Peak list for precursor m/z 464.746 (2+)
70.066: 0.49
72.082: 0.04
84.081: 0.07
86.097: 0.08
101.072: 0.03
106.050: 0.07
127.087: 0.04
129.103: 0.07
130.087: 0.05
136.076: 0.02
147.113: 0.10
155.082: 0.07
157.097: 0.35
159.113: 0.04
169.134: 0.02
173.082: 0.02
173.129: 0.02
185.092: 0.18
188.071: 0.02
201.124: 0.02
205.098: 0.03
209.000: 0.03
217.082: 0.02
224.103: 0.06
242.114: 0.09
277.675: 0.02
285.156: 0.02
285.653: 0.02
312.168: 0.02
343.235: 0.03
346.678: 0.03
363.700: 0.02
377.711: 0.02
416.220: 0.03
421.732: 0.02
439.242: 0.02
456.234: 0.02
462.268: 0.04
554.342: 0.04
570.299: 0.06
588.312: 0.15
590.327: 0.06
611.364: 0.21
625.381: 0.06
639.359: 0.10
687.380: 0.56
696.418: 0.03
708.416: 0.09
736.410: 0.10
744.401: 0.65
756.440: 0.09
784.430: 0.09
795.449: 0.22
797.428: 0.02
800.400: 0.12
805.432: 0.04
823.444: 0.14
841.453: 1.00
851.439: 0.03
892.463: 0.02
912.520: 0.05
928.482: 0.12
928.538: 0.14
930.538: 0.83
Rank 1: SPGPQRSLS
P(correct): 0.99
Modified residues: none; Elemental formula: C38H65N13O14; Bonds covered: 7 of 8; Source protein: Neuronal pentraxin receptor (NPTXR, O95502); Position in protein: 52-60; Residues the ladder does not order: S7-L8
Ions assigned:
mz,ion
106.050,y1
462.268,y4
590.327,y5
687.380,y6
744.401,y7
841.453,y8
185.092,b2
242.114,b3
312.168,b6++
823.444,b8
201.124,y2-H2O
363.700,y7-H2O++
224.103,b3-H2O
346.678,b7-H2O++
805.432,b8-H2O
157.097,a2
795.449,a8
456.234,prec-NH3++
928.482,prec
127.087,internal PG-CO
155.082,internal PG
439.242,internal GPQR
70.066,imm. P
86.097,imm. L/I
101.072,imm. Q

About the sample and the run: Sample species: Homo sapiens. Conditions of this sample: material: ovarian tumor tissue; clinical group: high-grade serous ovarian carcinoma; extract: MHC class I immunoprecipitated peptides (W6/32). Protease digestion: not performed. Tandem mass spectra were obtained on Q Exactive HF.